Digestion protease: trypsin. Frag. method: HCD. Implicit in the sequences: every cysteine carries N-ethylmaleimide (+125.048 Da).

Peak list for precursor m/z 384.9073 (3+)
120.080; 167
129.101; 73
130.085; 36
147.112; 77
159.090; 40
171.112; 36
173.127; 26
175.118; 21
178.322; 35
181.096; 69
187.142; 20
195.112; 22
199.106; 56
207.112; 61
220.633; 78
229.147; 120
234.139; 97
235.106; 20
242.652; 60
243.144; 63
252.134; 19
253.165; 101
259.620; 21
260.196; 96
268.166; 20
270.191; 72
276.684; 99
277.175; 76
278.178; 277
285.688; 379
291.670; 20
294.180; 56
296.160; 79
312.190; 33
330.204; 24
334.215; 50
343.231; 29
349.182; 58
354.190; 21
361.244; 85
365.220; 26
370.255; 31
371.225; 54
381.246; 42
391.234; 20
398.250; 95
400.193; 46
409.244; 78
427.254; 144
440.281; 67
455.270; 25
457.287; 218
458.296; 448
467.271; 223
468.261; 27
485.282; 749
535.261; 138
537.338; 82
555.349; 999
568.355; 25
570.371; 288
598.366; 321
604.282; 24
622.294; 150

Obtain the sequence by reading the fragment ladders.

The precursor is at m/z 384.9073, its charge is 3+, and its neutral mass is 1151.700 Da.

y series, C-terminal residue first, counted from water plus a proton (19.018):
y1 147.112: +128.094 = K
y2 260.196: +113.084 = L/I
y3 361.244: +101.048 = T
y4 458.296: +97.052 = P
y5 555.349: +97.053 = P
Delta mass, final y ion to intact peptide (MH+): 597.36 = a stretch of undetermined residues

We read the b series from the N-terminus, starting from a proton (1.007):
b2 270.191: +269.184 = possibly L/I + R
b3 398.250: +128.059 = Q
b4 485.282: +87.032 = S
b5 598.366: +113.084 = L/I

Putting the steps together: [gap 269.184]QSLPPTLK. This is not a full sequence. Mass does not tell L from I, so L stands for either.

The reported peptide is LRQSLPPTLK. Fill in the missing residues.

LR accounts for the 269.184 gap (calc. 269.185).
The peptide's calculated mass is 1151.703 Da.

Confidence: 99%
Annotation:
129.101: y(1)-H2O+
130.085: y(1)-NH3+
147.112: y(1)+
171.112: PT-CO internal
181.096: PT-H2O internal
195.112: PP internal
199.106: PT internal
234.139: b(4)-H2O++
243.144: b(4)++
253.165: b(2)-NH3+
260.196: y(2)+
270.191: b(2)+
278.178: y(5)++
294.180: PTL-H2O internal
296.160: PPT internal
312.190: PTL internal
343.231: y(3)-H2O+
361.244: y(3)+
370.255: a(3)+
398.250: b(3)+
409.244: LPPT internal
440.281: y(4)-H2O+
457.287: a(4)+
458.296: y(4)+
467.271: b(4)-H2O+
485.282: b(4)+
537.338: y(5)-H2O+
555.349: y(5)+
570.371: a(5)+
598.366: b(5)+